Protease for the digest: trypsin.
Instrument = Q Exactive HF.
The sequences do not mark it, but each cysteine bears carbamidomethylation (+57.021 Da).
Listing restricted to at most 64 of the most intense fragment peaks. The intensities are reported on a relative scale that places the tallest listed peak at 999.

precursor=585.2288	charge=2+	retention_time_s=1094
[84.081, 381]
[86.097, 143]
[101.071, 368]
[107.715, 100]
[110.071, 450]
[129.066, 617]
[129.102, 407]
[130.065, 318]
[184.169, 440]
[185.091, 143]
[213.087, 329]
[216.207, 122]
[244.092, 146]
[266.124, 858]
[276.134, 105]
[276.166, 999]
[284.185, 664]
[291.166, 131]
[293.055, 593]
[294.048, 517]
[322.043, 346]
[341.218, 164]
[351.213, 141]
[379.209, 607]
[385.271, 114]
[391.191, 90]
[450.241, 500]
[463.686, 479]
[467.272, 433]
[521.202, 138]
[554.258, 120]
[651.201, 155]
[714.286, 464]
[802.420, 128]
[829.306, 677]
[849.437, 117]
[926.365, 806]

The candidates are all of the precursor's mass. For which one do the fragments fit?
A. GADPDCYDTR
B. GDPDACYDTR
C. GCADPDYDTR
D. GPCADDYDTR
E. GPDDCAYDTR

Answer: A
Match counts for b and y ions: 10 for A, 4 for B, 3 for C, 3 for D and 3 for E.

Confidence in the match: 99%
Ions assigned: 101.071 (a2), 129.066 (b2), 244.092 (b3), 276.166 (y2), 391.191 (y3), 463.686 (y7^2), 521.202 (y8^2), 554.258 (y4), 714.286 (y5), 829.306 (y6), 926.365 (y7)